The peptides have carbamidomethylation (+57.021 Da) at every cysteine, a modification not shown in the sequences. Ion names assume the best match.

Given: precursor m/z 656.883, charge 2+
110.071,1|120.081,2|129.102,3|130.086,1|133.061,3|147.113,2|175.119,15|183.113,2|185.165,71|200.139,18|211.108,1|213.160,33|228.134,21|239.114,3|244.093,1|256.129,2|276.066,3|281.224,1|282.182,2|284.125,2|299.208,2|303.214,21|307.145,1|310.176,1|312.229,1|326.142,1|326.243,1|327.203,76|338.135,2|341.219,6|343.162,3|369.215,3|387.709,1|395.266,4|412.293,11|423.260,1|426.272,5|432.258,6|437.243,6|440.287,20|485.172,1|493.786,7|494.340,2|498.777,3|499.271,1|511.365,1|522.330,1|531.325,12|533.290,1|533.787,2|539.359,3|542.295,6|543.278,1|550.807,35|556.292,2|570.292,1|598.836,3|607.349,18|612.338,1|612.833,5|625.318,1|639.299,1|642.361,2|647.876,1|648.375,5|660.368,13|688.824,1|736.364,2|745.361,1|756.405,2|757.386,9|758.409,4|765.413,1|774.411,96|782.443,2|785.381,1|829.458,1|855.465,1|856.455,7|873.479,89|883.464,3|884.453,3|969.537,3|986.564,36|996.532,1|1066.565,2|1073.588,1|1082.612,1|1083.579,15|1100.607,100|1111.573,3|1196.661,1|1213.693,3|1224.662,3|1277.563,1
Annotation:
m/z 1100.607: y9
m/z 774.411: y6
m/z 873.479: y7
m/z 327.203: b3
m/z 185.165: a2
m/z 986.564: y8
m/z 550.807: y9^2
m/z 213.160: b2
m/z 303.214: y2
m/z 228.134: IN internal
m/z 440.287: b4
m/z 607.349: y10^2
m/z 200.139: IN-CO internal
m/z 1083.579: y9-NH3
m/z 175.119: y1
m/z 660.368: y5
m/z 531.325: y4
m/z 412.293: a4
m/z 757.386: y6-NH3
m/z 856.455: y7-NH3
m/z 493.786: y8^2
m/z 432.258: y3
m/z 542.295: y9-NH3^2
m/z 341.219: INL internal
m/z 437.243: y7^2
m/z 648.375: prec-NH3^2
m/z 343.162: VNE internal
m/z 969.537: y8-NH3
m/z 539.359: b5
m/z 1213.693: y10
m/z 598.836: y10-NH3^2
m/z 782.443: b7
m/z 756.405: y6-H2O
m/z 299.208: a3
m/z 642.361: y5-H2O
m/z 511.365: a5
m/z 423.260: b4-NH3
m/z 244.093: NE internal
m/z 310.176: b3-NH3
m/z 387.709: y6^2
m/z 855.465: y7-H2O
m/z 1196.661: y10-NH3
m/z 647.876: prec-H2O^2
m/z 765.413: b7-NH3
m/z 522.330: b5-NH3
Best match: VINLVNEVEKR
Reliability: 0.99
PTMs: none
Theoretical neutral mass: 1311.7510 Da
Bond coverage: 10 of 10
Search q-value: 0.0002
Protein's organism: Vibrio cholerae
Neutral mass: 1311.751 Da

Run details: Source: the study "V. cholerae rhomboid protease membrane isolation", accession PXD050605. This sample is of Vibrio cholerae O1 biovar El Tor str. N16961 origin. Membrane fractions of Vibrio cholerae wild type, a glpG deletion mutant and an rssP insertion mutant were compared by label-free proteomics. The aim was to find proteins that need the rhomboid proteases GlpG or RssP for membrane localization. The sample: strain: N16961; material: membrane fraction; fraction: gel band 10. The digesting enzyme was trypsin. MS instrument: Orbitrap Fusion Lumos.